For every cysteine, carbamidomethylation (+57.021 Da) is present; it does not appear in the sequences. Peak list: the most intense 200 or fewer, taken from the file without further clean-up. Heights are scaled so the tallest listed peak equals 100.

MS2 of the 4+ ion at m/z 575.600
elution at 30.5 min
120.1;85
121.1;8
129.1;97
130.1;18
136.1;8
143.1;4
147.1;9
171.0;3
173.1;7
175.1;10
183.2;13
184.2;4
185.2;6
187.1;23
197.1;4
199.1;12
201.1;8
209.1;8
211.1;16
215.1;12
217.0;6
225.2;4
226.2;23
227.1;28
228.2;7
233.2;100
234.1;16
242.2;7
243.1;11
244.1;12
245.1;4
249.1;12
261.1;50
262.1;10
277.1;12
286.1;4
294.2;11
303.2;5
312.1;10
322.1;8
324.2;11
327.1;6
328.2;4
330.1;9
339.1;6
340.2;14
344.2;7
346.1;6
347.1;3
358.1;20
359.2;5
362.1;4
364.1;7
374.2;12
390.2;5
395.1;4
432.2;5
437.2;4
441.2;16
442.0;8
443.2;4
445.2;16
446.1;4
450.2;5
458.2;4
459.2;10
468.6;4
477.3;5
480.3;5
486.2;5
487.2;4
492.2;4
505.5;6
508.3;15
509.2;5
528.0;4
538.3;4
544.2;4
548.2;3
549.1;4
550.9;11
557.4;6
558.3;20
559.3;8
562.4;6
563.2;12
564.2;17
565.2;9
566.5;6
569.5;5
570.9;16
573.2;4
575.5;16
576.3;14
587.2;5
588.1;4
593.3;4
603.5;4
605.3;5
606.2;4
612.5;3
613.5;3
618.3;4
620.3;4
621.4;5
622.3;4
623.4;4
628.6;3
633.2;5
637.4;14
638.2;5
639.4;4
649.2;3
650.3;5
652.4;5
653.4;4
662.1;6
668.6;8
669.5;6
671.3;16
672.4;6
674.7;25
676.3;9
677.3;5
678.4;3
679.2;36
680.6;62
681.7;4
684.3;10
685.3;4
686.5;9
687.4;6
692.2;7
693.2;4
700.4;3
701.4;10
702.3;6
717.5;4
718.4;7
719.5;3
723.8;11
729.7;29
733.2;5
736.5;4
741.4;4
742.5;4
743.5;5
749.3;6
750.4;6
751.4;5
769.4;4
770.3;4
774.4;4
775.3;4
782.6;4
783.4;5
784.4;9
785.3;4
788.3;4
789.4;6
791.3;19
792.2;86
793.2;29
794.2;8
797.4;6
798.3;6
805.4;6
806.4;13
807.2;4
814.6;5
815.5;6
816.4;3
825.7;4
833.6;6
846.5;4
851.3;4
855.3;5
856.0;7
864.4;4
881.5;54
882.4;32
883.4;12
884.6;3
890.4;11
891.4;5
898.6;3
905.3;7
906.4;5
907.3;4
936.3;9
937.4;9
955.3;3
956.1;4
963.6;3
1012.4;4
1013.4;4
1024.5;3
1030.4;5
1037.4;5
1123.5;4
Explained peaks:
| m/z | ion |
|---|---|
| 233.2 | a2 |
| 129.1 | y1-H2O |
| 120.1 | F immonium |
| 680.6 | y18+++ or b18+++ |
| 881.5 | y8 |
| 261.1 | y2 or b2 |
| 882.4 | y8 iso1 |
| 558.3 | y5 |
| 445.2 | y4 |
| 441.2 | y8++ |
| 671.3 | y6 |
| 374.2 | y3 |
| 244.1 | y2-NH3 or b2-NH3 |
| 243.1 | b2-H2O or y2-H2O |
| 459.2 | b4-H2O |
| 784.4 | y7 |
| 147.1 | y1 |
| 686.5 | y12++ |
| 559.3 | y5 iso1 |
| 718.4 | b6 |
| 672.4 | y6 iso1 |
| 477.3 | b4 |
| 390.2 | b3 |
| 785.3 | y7 iso1 |
| 446.1 | y4 iso1 |
| 719.5 | b6 iso1 |
Call: LFESIKPLFTNKPLILAINK (very strong)
Modifications: none
Calculated monoisotopic mass: 2298.3715 Da
Measured neutral mass: 2298.371 Da

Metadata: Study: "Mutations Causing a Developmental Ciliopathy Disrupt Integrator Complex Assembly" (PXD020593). The study covers Drosophila melanogaster and Homo sapiens. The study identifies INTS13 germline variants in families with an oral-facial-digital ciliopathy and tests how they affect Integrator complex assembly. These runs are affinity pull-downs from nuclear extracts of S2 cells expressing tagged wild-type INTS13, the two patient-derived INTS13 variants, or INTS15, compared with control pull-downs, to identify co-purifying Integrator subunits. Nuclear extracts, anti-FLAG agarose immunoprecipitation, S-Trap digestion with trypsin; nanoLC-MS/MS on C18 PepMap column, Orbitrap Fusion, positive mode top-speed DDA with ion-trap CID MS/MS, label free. Sample conditions: strain: S2. Enzyme used for proteolysis: trypsin. MS instrument: Orbitrap Fusion. MS2 resolution: low (0.5 m/z tolerance).